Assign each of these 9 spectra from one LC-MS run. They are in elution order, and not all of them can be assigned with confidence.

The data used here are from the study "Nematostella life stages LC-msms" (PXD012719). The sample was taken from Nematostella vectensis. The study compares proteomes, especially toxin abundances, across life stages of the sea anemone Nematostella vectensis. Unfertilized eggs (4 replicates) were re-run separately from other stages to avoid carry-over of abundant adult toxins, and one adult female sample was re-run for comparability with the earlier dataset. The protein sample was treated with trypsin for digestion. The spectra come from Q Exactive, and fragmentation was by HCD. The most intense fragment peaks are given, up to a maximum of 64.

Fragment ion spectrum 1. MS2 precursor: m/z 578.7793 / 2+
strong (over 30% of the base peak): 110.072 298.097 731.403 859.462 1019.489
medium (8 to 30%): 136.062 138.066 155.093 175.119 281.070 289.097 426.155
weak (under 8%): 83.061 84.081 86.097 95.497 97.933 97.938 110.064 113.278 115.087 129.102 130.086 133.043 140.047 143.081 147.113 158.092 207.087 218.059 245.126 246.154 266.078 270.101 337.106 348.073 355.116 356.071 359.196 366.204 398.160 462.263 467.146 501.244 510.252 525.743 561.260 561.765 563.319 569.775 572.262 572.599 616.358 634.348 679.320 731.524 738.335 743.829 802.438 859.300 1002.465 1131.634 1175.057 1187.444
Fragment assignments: none made
ID: unknown
Neutral mass: 1155.544 Da

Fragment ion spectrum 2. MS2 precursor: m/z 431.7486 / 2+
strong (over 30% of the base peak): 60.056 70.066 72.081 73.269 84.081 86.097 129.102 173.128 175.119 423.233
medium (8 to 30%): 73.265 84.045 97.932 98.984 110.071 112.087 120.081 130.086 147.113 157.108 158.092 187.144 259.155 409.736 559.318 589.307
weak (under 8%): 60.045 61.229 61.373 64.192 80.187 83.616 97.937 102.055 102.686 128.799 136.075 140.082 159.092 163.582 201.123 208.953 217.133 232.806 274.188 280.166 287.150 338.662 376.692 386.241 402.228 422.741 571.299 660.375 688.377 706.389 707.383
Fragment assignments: 175.119 y1+, 274.188 y2+, 559.318 y5+, 280.166 y5++, 706.389 y6+, 589.307 b5+, 688.377 b6+, 157.108 y1-H2O+, 158.092 y1-NH3+, 287.150 b2-NH3+, 571.299 b5-H2O+, 422.741 precursor-H2O++, 423.233 precursor-NH3++, 60.045 S immonium, 70.066 P immonium, 72.081 V immonium, 112.087 R-NH3 immonium, 120.081 F immonium
ID: RFPTSVR (confidence 45%)
Neutral mass: 861.483 Da

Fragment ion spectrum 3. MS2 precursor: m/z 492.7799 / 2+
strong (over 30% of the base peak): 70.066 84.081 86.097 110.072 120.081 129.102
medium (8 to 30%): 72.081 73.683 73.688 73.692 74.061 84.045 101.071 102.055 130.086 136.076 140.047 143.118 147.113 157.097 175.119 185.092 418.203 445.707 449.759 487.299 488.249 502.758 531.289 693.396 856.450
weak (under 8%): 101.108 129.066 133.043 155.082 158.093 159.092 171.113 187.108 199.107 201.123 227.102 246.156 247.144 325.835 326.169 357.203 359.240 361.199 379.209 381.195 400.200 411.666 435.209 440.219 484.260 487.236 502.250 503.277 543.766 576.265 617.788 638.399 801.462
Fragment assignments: 147.113 y1+, 693.396 y6+, 856.450 y7+, 129.102 y1-H2O+, 130.086 y1-NH3+, 101.108 a1+, 484.260 precursor-NH3++, 84.045 Q-NH3 immonium, 84.081 K-NH3 immonium, 86.097 L/I immonium, 101.071 Q immonium, 120.081 F immonium, 136.076 Y immonium
ID: KYFAQSLK (confidence 50%)
Neutral mass: 983.545 Da

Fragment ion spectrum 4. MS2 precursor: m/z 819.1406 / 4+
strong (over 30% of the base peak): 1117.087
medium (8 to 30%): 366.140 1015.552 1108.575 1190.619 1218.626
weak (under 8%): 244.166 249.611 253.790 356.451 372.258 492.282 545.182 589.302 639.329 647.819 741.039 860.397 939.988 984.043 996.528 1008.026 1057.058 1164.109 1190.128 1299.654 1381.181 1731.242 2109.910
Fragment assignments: none made
ID: unknown
Neutral mass: 3272.533 Da

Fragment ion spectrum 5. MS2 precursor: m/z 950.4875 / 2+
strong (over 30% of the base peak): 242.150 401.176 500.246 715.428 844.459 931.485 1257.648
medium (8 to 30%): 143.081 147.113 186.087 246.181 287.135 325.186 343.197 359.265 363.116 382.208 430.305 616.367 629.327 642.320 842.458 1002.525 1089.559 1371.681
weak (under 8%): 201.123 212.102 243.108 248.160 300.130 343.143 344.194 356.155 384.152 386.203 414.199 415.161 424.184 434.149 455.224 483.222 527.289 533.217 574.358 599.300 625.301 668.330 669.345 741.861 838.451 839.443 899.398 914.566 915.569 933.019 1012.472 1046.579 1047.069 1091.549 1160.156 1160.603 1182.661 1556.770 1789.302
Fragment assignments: none made
ID: no reliable match
Neutral mass: 1898.960 Da

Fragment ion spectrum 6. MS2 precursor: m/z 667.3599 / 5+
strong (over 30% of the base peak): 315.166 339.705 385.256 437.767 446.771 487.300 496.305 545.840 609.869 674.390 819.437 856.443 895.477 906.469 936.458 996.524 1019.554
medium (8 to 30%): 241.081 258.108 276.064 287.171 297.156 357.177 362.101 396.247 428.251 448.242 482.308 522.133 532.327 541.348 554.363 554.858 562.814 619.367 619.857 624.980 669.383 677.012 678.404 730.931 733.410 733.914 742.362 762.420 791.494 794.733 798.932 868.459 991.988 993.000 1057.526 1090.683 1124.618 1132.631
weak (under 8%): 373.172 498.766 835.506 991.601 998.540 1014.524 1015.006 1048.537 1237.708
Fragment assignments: none made
ID: none found
Neutral mass: 3331.763 Da

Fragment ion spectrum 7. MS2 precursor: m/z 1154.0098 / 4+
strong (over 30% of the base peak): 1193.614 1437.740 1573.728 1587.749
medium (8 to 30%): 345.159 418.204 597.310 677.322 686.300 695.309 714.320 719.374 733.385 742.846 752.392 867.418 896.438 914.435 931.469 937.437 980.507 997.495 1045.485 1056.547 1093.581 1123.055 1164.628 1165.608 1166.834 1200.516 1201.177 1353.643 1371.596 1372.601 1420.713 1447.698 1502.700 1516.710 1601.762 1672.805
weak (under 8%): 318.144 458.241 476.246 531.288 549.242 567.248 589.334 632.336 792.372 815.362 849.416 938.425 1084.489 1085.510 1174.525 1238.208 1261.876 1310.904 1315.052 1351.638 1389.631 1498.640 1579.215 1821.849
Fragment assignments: none made
ID: unidentified
Neutral mass: 4612.010 Da

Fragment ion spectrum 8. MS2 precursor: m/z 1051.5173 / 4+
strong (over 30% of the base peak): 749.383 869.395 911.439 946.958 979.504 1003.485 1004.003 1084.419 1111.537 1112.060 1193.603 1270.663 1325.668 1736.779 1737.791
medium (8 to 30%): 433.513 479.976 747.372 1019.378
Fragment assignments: none made
ID: unidentified
Neutral mass: 4202.040 Da

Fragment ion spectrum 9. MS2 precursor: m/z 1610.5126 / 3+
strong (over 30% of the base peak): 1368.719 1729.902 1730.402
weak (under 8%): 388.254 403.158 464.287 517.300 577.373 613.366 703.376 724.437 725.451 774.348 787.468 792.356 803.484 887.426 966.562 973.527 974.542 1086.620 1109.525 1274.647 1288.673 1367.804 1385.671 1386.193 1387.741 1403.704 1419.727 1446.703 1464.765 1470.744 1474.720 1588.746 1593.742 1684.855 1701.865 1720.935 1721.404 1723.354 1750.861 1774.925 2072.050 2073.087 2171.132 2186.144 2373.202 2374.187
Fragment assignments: none made
ID: unidentified
Neutral mass: 4828.516 Da